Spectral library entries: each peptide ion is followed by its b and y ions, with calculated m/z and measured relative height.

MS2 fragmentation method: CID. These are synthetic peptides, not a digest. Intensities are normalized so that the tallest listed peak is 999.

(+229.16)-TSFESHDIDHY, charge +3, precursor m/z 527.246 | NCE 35
182.081 133 y1
319.140 67 y2
400.172 200 y6++
418.250 67 b2
434.167 133 y3
443.688 466 y7++
459.730 200 b6++
508.209 200 y8++
517.243 333 b7++
547.251 67 y4
565.318 67 b3
573.785 133 b8++
631.299 999 b9++
662.278 200 y5
694.361 400 b4
699.828 333 b10++
781.393 200 b5

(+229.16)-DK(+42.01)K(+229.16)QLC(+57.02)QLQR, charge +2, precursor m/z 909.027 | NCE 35
345.197 40 b1
416.262 10 y3
515.303 20 b2
544.320 20 y4
557.355 20 b5++
637.371 30 b6++
651.879 30 y8++
701.400 130 b7++
704.351 50 y5
736.932 999 y9++
757.942 60 b8++
817.435 50 y6
821.971 90 b9++
872.561 50 b3
945.493 50 y7
1000.619 50 b4
1113.703 30 b5
1273.734 10 b6
1302.751 20 y8
1401.792 20 b7
1472.857 40 y9
1514.876 20 b8
1642.935 60 b9

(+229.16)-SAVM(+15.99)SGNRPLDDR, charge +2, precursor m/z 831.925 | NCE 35
290.146 899 y2
615.310 200 y5
687.356 100 b11++
744.869 999 b12++
771.411 100 y6
1048.541 200 b8
1373.704 999 b11
1488.731 400 b12

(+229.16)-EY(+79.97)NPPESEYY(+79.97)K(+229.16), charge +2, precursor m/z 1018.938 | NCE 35
359.213 80 b1
376.276 110 y1
602.242 120 b2
619.305 130 y2
661.299 40 y8++
716.285 999 b3
718.321 30 y9++
782.369 190 y3
813.338 130 b4
839.836 10 y10++
910.391 30 b5
911.411 50 y4
998.443 230 y5
1039.433 230 b6
1126.466 40 b7
1127.486 50 y6
1224.539 220 y7
1255.508 70 b8
1321.591 759 y8
1418.571 70 b9
1435.634 60 y9
1661.601 60 b10
1678.664 40 y10

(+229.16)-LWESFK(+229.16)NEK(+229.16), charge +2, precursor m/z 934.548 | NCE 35
343.254 368 b1
376.276 358 y1
488.813 53 y4++
505.318 137 y2
529.334 252 b2
562.347 42 y5++
605.863 536 y6++
619.361 379 y3
625.371 74 b6++
658.376 662 b3
670.385 116 y7++
682.392 158 b7++
745.408 189 b4
746.914 273 b8++
763.424 526 y8++
892.477 200 b5
976.619 347 y4
1123.688 273 y5
1210.720 999 y6
1249.734 347 b6
1339.762 505 y7
1363.777 200 b7
1492.820 589 b8
1525.842 789 y8

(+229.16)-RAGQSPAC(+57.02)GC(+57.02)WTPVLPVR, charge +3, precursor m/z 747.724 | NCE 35
257.669 15 b3++
321.698 15 b4++
340.726 76 y6++
365.214 30 b5++
371.240 182 y3
386.271 30 b1
391.250 45 y7++
413.740 15 b6++
449.259 76 b7++
457.308 45 b2
484.324 166 y4
514.330 61 b3
529.274 182 b8++
557.785 121 b9++
564.305 30 y9++
583.393 76 y5
592.816 76 y10++
637.800 288 b10++
642.388 91 b4
672.831 76 y11++
680.445 984 y6
708.350 91 y12++
729.421 348 b5
730.840 515 b11++
756.876 30 y13++
781.493 999 y7
800.392 45 y14++
826.473 30 b6
829.890 106 b13++
864.421 30 y15++
879.424 333 b14++
892.932 61 y16++
897.510 106 b7
935.966 424 b15++
967.572 242 y8
984.493 45 b16++
1034.027 318 b17++
1114.562 30 b9
1127.603 30 y9
1184.625 121 y10
1274.593 45 b10
1344.655 15 y11
1512.745 15 y13
1561.720 30 b12
1599.777 15 y14

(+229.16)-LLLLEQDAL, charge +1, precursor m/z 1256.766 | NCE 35
456.338 130 b2
569.422 270 b3
682.506 280 b4
688.351 20 y6
811.549 390 b5
914.519 30 y8
939.608 250 b6
1054.635 999 b7
1125.672 769 b8

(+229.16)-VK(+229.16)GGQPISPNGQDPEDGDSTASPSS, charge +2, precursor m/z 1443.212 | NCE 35
636.284 20 y7
686.497 60 b2
743.518 30 b3
800.539 60 b4
808.332 40 y9
811.475 20 b12++
868.988 240 b13++
917.515 20 b14++
923.359 20 y10
928.598 430 b5
982.036 40 b15++
1025.651 50 b6
1039.550 340 b16++
1052.401 30 y11
1068.060 20 b17++
1125.574 450 b18++
1138.735 470 b7
1149.454 639 y12
1169.090 40 b19++
1219.614 60 b20++
1225.767 430 b8
1255.132 200 b21++
1264.481 50 y13
1279.096 20 y24++
1298.648 340 b22++
1322.820 30 b9
1347.175 30 b23++
1390.691 80 b24++
1392.540 140 y14
1449.561 10 y15
1493.884 100 b11
1563.604 20 y16
1621.943 110 b12
1660.657 170 y17
1736.970 999 b13
1747.689 190 y18
1957.826 90 y20
1963.065 30 b15

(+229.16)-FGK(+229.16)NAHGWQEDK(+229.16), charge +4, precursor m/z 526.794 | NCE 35
246.155 10 y2++
371.891 150 b6+++
374.706 100 y4++
376.276 230 y1
377.239 60 b1
390.898 320 b7+++
396.263 10 b3++
438.553 100 y9+++
453.284 490 b4++
467.745 40 y5++
488.803 280 b5++
491.303 999 y2
495.610 529 b9+++
496.256 579 y6++
538.624 340 b10+++
557.332 679 b6++
557.639 559 y10+++
564.785 30 y7++
576.646 230 y11+++
585.843 420 b7++
600.304 20 y8++
620.345 549 y3
678.883 210 b8++
742.912 40 b9++
748.404 230 y4
991.505 20 y6

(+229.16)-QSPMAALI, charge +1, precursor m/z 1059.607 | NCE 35
358.229 80 b1
445.261 160 b2
542.314 10 b3
615.353 40 y6
673.354 160 b4
702.385 30 y7
744.391 390 b5
815.428 789 b6
928.512 999 b7

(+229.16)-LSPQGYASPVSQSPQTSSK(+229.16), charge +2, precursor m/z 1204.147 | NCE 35
343.254 30 b1
376.276 60 y1
430.286 150 b2
463.308 80 y2
550.340 110 y3
651.387 130 y4
655.398 140 b4
687.875 20 y11++
712.419 110 b5
779.446 20 y5
848.441 30 y14++
875.482 420 b6
876.499 999 y6
876.952 200 y15++
940.981 10 y16++
946.520 500 b7
963.531 500 y7
989.508 180 y17++
1033.024 150 y18++
1033.552 729 b8
1091.589 100 y8
1130.604 20 b9
1178.621 400 y9
1229.673 270 b10
1277.690 40 y10
1316.705 100 b11
1374.743 889 y11
1444.763 340 b12
1461.775 549 y12
1531.795 460 b13
1532.812 500 y13
1628.848 10 b14
1695.875 70 y14
1752.897 130 y15
1756.907 70 b15
1857.954 50 b16
1880.955 10 y16
1944.986 50 b17
1978.008 260 y17

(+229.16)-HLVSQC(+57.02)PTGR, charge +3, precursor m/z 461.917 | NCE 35
175.119 63 y1
215.624 158 y4++
232.140 42 y2
240.660 42 b2++
290.194 210 b3++
295.639 95 y5++
333.188 210 y3
359.669 84 y6++
367.229 147 b1
397.740 231 b5++
403.185 284 y7++
430.241 999 y4
477.755 410 b6++
480.313 305 b2
509.261 21 y9++
526.281 21 b7++
576.805 21 b8++
579.382 473 b3
590.271 473 y5
605.316 74 b9++
666.414 84 b4
718.330 84 y6
794.472 84 b5
805.362 242 y7

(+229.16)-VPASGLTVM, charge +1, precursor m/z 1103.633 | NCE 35
329.239 110 b1
426.291 100 b2
497.328 100 b3
584.361 110 b4
607.312 20 y6
641.382 170 b5
754.466 420 b6
775.402 909 y8
855.514 769 b7
954.582 999 b8